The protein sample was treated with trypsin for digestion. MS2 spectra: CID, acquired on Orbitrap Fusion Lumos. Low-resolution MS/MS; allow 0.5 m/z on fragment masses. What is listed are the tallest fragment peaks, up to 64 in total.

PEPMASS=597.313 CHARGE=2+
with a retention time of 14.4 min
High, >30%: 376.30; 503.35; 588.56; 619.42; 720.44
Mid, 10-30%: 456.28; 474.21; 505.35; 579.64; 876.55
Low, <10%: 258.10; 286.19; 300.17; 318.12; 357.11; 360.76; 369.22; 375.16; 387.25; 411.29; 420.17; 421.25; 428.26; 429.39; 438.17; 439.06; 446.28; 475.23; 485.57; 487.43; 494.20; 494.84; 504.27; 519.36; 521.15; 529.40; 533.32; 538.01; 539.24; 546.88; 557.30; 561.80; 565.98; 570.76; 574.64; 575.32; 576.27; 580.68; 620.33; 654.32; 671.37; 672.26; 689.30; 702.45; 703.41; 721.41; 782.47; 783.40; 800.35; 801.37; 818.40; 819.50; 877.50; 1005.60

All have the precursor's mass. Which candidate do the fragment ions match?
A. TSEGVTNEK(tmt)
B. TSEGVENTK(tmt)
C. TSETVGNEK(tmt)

A (TSEGVTNEK(tmt)). Totals of matched b and y ions: 17 for A, 13 for B and 12 for C.

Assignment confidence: confident, 99%
Marked peaks: y1 at 376.30, y2 at 505.35, y3 at 619.42, y4 at 720.44, y6 at 876.55, y7 at 1005.60, y7++ at 503.35, y8++ at 546.88, b4 at 375.16, b5 at 474.21, b6 at 575.32, b7 at 689.30, b8 at 818.40, y4-NH3 at 703.41, b3-H2O at 300.17, b4-H2O at 357.11, b5-H2O at 456.28, b6-H2O at 557.30, b7-H2O at 671.37, b7-NH3 at 672.26, b8-H2O at 800.35, b8-NH3 at 801.37, a5 at 446.28, prec-H2O++ at 588.56, b5 isotope at 475.23, b6 isotope at 576.27, y3 isotope at 620.33, y4 isotope at 721.41, y6 isotope at 877.50